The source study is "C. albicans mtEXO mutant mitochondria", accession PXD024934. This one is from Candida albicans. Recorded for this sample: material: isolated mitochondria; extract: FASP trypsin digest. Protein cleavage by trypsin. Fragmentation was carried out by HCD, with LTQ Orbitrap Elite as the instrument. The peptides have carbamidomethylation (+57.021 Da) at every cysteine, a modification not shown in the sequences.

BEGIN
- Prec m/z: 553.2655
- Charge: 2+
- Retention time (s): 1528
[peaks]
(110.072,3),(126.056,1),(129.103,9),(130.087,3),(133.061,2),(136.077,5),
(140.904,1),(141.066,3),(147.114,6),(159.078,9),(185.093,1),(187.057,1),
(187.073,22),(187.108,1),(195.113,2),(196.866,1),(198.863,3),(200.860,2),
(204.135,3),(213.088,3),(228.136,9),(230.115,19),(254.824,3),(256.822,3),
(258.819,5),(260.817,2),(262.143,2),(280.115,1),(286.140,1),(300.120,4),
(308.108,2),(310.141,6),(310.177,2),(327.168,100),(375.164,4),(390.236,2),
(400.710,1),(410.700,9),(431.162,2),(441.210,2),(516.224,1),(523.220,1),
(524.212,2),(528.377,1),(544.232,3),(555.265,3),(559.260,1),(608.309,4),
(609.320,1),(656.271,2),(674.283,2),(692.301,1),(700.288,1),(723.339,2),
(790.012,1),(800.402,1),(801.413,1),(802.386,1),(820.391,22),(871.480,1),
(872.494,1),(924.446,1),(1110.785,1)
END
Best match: GEVPDSMKDK
P(correct): 0.99
Modified residues: none
Chemical formula: C45H76N12O18S
Mass error: +3.9 ppm
Explained intensity: 32%
Bond coverage: 7 of 9
Source protein: Heat shock protein 78, mitochondrial (HSP78, Q96UX5)
Location: 153-162
Taxon: Candida albicans
Measured neutral mass: 1104.516 Da
Identified fragments: 147.114 (y1), 262.143 (y2), 390.236 (y3), 608.309 (y5), 723.339 (y6), 820.391 (y7), 410.700 (y7^2), 187.073 (b2), 286.140 (b3), 129.103 (y1-H2O), 130.087 (y1-NH3), 802.386 (y7-H2O), 159.078 (a2), 300.120 (internal PDS), 431.162 (internal PDSM), 559.260 (internal PDSMK), 674.283 (internal PDSMKD)